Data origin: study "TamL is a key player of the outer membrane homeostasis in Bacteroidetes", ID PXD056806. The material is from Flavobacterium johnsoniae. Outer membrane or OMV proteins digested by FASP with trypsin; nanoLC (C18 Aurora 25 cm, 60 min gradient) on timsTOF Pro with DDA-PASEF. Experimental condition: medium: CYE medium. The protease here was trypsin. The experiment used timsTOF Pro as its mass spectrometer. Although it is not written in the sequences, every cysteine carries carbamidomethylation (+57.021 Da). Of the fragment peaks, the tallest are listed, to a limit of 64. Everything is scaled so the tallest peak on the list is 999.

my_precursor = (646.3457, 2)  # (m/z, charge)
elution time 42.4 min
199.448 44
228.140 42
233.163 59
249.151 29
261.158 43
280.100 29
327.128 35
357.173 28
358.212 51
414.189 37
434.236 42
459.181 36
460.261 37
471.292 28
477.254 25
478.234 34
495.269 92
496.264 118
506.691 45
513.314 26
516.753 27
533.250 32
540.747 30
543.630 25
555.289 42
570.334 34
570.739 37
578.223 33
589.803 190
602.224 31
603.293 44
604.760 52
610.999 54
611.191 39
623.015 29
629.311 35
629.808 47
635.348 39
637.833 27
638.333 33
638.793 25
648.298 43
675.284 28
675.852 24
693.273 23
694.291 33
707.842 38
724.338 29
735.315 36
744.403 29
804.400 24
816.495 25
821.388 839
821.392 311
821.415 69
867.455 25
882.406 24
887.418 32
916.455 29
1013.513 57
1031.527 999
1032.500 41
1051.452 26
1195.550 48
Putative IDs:
#1 IFPIPNDPNHK [almost certain, 99%]
PTMs: none; Elemental formula: C60H90N16O16; Calculated mass: 1290.6721 Da; Precursor mass error: +3.7 ppm; Intensity explained: 56%; Source protein: Cytochrome c-type biogenesis protein CcsB (SAMN05444388_11031, A0A1M5SLW5); Residues: 679-689; Species: Flavobacterium johnsoniae; Precursor neutral mass: 1290.677 Da
Fragment annotation:
495.269: y4
724.338: y6
821.388: y7
1031.527: y9
589.803: y10^2
261.158: b2
358.212: b3
471.292: b4
477.254: y4-H2O
478.234: y4-NH3
916.455: y8-H2O
1013.513: y9-H2O
233.163: a2
637.833: prec-NH3^2
327.128: internal-PND
675.284: internal-PNDPNH
638.333: prec-NH3^2 iso1